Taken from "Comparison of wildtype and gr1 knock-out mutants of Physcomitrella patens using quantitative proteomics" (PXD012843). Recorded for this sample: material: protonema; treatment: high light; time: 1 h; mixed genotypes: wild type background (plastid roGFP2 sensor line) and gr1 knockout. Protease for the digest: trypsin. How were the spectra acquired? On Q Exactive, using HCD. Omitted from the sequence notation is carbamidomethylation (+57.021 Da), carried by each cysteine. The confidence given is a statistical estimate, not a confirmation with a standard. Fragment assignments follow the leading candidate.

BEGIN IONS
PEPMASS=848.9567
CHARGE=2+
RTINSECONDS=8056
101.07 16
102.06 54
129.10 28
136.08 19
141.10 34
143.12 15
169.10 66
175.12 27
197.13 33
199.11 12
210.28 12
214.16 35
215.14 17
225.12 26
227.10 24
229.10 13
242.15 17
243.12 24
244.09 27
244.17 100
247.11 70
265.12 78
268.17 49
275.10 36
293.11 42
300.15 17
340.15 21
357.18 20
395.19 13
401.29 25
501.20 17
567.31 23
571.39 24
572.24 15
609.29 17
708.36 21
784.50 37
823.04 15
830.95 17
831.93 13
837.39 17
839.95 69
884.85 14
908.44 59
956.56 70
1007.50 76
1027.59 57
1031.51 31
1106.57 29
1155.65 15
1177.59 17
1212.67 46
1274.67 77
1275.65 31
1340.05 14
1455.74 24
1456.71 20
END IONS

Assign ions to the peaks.
175.12 y(1) +R | 401.29 y(3) +LI | 571.39 y(5) +GL | 784.50 y(7) +NV | 956.56 y(9) +GD | 1027.59 y(10) +A | 1155.65 y(11) +Q | 1212.67 y(12) +G | 1455.74 y(14) +DQ | 242.15 b(2) +QL | 357.18 b(3) +D | 225.12 b(2)-NH3 | 340.15 b(3)-NH3 | 101.07 a(1) | 214.16 a(2) | 839.95 prec-H2O 2+ | 244.09 internal-AGD

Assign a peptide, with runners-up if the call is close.
1. QLDQGQAGDNVGLLIR - 99%